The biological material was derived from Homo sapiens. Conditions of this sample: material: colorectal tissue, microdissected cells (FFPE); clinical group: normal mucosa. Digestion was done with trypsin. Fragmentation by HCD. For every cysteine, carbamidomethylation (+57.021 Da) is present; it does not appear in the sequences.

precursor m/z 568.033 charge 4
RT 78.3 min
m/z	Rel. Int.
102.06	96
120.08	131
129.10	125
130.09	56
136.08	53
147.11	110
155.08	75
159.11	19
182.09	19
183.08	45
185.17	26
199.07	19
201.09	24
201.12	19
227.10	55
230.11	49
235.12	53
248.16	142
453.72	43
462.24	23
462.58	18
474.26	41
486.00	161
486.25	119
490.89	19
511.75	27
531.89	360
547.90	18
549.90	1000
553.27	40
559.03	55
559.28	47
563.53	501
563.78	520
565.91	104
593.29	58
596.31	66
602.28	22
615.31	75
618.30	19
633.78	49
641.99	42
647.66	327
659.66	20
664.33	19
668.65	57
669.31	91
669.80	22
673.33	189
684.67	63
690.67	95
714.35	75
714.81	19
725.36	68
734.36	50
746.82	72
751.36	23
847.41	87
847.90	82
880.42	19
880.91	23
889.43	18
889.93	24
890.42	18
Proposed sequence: QAEPGGRLDIREEAEGSPETK
Chance of being right: 0.99
Elemental formula: C93H153N29O37; Share of listed intensity explained: 48%; Backbone bonds with an ion: 9 of 20; Protein's organism: Homo sapiens
Interpreted peaks: 147.11: y1 | 248.16: y2 | 474.26: y4 | 618.30: y6 | 673.33: y12^2 | 615.31: y17^3 | 647.66: y18^3 | 486.00: y18^4 | 690.67: y19^3 | 714.35: y20^3 | 129.10: y1-H2O | 130.09: y1-NH3 | 664.33: y12-H2O^2 | 182.09: b2-H2O | 183.08: b2-NH3 | 453.72: b9-H2O^2 | 889.43: b17-H2O^2 | 563.53: precursor-H2O^4 | 563.78: precursor-NH3^4 | 596.31: int. PGGRLD | 102.06: E immonium | 486.25: y18^4 iso1 | 889.93: b17-H2O^2 iso1